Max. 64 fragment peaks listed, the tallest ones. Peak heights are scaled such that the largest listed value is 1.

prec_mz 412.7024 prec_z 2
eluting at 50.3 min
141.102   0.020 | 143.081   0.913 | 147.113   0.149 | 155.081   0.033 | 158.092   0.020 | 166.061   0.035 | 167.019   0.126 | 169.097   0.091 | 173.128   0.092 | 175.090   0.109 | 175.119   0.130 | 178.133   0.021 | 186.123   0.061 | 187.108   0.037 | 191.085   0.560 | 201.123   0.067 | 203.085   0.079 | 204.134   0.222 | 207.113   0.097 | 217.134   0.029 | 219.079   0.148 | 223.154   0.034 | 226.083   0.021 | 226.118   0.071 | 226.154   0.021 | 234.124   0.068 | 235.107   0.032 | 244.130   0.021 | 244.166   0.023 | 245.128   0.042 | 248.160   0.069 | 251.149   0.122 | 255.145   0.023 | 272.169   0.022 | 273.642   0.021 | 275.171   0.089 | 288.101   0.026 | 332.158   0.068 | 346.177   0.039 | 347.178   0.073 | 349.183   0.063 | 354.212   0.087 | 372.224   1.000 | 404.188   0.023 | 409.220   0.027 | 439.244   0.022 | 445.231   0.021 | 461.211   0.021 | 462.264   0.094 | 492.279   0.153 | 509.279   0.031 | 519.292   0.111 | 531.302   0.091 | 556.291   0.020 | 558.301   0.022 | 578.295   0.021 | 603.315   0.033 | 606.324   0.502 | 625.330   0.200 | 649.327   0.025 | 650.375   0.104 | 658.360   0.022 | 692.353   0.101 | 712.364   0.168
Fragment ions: 147.11 = y1, 204.13 = y2, 275.17 = y3, 372.22 = y4, 519.29 = y5, 606.32 = y6, 219.08 = b2, 186.12 = y2-H2O, 187.11 = y2-NH3, 354.21 = y4-H2O, 288.10 = b3-H2O, 191.09 = a2, 404.19 = parent-NH3^2+, 141.10 = int PA-CO, 169.10 = int PA, 207.11 = int SF-CO, 217.13 = int FP-CO, 226.12 = int PAG, 235.11 = int SF, 245.13 = int FP, 332.16 = int SFP
Candidate sequences:
1) SMSFPAGK: 0.99
Elemental formula: C36H57N9O11S
Calculated monoisotopic mass: 823.3898 Da
Precursor error: +0.5 ppm
Matched intensity: 50%
Backbone bonds with an ion: 6 of 7
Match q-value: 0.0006
Observed mass: 823.390 Da

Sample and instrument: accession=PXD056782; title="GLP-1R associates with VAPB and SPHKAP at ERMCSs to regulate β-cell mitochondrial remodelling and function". Material from Rattus norvegicus was analysed. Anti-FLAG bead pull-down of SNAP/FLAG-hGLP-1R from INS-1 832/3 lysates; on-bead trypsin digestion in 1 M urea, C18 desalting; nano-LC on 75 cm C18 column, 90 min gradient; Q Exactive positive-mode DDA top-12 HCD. Sample details: material: beta cell line (insulinoma cells); extract: anti-FLAG co-immunoprecipitate, on-bead tryptic digest. The protein sample was treated with trypsin for digestion. Instrument used: Q Exactive. Fragmentation used: HCD.